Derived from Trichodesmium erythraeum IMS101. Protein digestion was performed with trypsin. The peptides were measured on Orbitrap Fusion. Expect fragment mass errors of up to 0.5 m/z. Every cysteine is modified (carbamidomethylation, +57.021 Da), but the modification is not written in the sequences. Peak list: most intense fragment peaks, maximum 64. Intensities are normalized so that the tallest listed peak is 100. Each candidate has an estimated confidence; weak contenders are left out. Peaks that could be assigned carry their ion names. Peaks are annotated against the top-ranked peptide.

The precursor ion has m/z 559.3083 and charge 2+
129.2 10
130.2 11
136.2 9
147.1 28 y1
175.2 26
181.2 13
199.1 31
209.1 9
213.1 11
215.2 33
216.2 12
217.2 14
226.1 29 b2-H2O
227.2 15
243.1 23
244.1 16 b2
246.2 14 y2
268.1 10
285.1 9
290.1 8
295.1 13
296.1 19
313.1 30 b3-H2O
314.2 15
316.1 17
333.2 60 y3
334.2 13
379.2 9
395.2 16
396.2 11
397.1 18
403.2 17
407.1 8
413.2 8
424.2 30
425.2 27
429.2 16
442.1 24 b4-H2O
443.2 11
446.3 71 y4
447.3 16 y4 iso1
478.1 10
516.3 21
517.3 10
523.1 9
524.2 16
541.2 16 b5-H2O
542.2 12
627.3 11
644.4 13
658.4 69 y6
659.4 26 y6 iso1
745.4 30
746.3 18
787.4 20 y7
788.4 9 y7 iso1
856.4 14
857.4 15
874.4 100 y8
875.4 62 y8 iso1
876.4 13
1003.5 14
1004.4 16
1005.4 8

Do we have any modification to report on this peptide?
The answer is no.

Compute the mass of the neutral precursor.
The calculation (m/z − 1.00728) × 2 returns 1116.602 Da.

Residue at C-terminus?
K, lysine.

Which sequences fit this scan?
ENSEVILSVK 0.99